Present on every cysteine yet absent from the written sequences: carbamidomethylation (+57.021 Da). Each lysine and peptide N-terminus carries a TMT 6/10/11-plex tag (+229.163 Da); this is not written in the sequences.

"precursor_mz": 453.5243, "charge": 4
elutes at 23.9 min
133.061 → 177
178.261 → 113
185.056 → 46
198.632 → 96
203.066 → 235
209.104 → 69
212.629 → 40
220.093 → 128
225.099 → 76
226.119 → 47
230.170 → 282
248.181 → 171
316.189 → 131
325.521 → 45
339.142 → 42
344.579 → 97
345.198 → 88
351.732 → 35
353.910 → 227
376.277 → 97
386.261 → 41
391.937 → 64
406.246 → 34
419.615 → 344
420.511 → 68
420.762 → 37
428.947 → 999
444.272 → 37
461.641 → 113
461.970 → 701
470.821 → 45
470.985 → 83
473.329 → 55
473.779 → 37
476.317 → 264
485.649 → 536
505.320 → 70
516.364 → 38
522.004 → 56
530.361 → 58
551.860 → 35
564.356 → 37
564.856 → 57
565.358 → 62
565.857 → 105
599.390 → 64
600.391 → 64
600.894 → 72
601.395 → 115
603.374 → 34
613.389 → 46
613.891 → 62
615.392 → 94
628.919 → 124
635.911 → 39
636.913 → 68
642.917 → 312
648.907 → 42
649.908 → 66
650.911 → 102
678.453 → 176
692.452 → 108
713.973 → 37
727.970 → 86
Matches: {"DKKPQVAHSN": 0.99}
Formula: C71[13C]12H138N19[15N]3O22
Calculated monoisotopic mass: 1810.0670 Da
Mass error: +0.6 ppm
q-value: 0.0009
Neutral mass: 1810.068 Da
What each peak is: 133.061 (y1), 203.066 (y2-NH3), 209.104 (AH internal), 220.093 (y2), 225.099 (HS internal), 226.119 (PQ internal), 230.170 (cleaved tag), 339.142 (y3-H2O), 345.198 (b1), 351.732 (b2 2+), 353.910 (b3 3+), 386.261 (b4 3+), 428.947 (b5 3+), 461.970 (b6 3+), 485.649 (b7 3+), 530.361 (b3 2+), 642.917 (b5 2+), 692.452 (b6 2+), 727.970 (b7 2+)

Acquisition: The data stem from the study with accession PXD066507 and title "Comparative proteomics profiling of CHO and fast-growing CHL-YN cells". The sample material stems from Cricetulus griseus. Sample details: tmt channels: CHO-K1-IgG cells, CHL-YN-IgG cells, lung tissue (triplicates); fraction: 12. Protein digestion was performed with trypsin. Note that the data were acquired on Orbitrap Fusion Lumos with HCD fragmentation.